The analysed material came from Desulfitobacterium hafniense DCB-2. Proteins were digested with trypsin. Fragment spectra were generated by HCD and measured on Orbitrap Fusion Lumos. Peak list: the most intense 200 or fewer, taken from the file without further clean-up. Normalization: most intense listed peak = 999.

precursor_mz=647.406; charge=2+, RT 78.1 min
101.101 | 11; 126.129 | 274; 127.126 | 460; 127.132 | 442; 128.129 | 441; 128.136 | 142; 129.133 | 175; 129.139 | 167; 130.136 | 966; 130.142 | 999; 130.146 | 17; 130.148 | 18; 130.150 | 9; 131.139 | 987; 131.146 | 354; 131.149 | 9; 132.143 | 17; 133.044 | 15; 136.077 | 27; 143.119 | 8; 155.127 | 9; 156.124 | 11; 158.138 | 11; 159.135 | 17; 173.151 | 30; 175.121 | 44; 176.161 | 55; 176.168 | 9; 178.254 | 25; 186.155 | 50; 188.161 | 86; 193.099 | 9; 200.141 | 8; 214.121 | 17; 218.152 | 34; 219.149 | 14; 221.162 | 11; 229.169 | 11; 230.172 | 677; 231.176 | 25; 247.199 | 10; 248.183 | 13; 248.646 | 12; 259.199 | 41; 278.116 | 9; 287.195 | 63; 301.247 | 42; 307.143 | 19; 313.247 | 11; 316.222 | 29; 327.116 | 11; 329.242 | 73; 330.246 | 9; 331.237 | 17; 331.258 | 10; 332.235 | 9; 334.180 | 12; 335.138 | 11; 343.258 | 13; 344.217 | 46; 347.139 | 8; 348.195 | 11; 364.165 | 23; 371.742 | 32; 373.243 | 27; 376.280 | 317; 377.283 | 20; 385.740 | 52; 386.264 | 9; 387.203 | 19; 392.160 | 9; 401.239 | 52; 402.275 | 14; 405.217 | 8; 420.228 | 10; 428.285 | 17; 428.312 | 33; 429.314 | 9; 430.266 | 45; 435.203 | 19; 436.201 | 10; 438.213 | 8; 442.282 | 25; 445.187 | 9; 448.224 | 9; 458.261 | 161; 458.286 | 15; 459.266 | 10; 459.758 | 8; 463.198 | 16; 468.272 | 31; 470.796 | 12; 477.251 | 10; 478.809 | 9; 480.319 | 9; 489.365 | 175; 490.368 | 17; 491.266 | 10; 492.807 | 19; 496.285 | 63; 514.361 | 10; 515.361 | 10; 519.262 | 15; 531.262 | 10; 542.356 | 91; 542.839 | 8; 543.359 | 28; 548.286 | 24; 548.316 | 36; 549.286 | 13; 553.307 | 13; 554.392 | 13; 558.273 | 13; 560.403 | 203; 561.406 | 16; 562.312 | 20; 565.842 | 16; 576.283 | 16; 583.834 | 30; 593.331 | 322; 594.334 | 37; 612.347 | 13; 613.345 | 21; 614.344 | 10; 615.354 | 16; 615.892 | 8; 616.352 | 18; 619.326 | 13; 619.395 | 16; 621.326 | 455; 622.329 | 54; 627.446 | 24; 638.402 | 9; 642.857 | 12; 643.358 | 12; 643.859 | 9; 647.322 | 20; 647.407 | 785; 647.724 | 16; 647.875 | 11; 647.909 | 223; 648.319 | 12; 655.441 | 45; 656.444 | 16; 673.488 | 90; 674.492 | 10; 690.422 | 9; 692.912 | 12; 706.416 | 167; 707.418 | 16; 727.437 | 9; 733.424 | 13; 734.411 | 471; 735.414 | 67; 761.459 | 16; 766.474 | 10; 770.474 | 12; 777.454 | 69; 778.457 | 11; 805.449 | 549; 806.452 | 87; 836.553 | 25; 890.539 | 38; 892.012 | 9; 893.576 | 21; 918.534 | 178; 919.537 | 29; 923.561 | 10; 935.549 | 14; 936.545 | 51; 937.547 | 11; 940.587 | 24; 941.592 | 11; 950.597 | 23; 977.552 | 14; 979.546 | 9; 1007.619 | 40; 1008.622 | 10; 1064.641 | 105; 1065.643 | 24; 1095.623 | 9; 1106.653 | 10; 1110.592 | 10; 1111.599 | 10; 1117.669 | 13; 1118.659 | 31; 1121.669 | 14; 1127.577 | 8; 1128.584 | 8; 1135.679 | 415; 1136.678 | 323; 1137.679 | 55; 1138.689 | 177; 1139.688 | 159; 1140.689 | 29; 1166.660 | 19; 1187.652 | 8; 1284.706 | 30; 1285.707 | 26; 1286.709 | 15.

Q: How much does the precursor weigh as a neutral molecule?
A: Neutral mass = 2 × (m/z − 1.00728) = 1292.797 Da.

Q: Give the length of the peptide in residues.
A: 9 residues long.

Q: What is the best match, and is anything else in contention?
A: [TMT6plex]-GGGGYLAIK[TMT6plex] - high

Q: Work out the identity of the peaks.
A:
376.280 → y1
489.365 → y2
560.403 → y3
673.488 → y4
836.553 → y5
893.576 → y6
950.597 → y7
1007.619 → y8
287.195 → b1
344.217 → b2
401.239 → b3
458.261 → b4
621.326 → b5
734.411 → b6
805.449 → b7
918.534 → b8
259.199 → a1
316.222 → a2
373.243 → a3
430.266 → a4
593.331 → a5
706.416 → a6
777.454 → a7
890.539 → a8
638.402 → precursor-H2O²⁺
647.407 → precursor²⁺
278.116 → int. GGY
334.180 → int. GYL
335.138 → int. GGGY
348.195 → int. YLA
405.217 → int. GYLA
136.077 → immonium Y
230.172 → cleaved tag
126.129 → reporter
127.126 → reporter
127.132 → reporter
128.129 → reporter
128.136 → reporter
129.133 → reporter
129.139 → reporter
130.136 → reporter
130.142 → reporter
130.146 → reporter
130.148 → reporter
131.139 → reporter
131.146 → reporter
131.149 → reporter
132.143 → reporter M+1
231.176 → cleaved tag M+1
377.283 → y1 M+1
459.266 → b4 M+1
490.368 → y2 M+1
561.406 → y3 M+1
594.334 → a5 M+1
622.329 → b5 M+1
647.909 → precursor²⁺ M+1
674.492 → y4 M+1
707.418 → a6 M+1
735.414 → b6 M+1
778.457 → a7 M+1
806.452 → b7 M+1
919.537 → b8 M+1
1008.622 → y8 M+1
Probable second peptide in the scan: [TMT6plex]-VVNLPSC[Carbamidomethyl]PVK[TMT6plex]PDR, 3+, precursor 647.05. Ions: y1 175.121, y3 387.203, b2 428.312, b3 542.356, b4 655.441, y6 940.587, y8 1187.652, y9 1284.706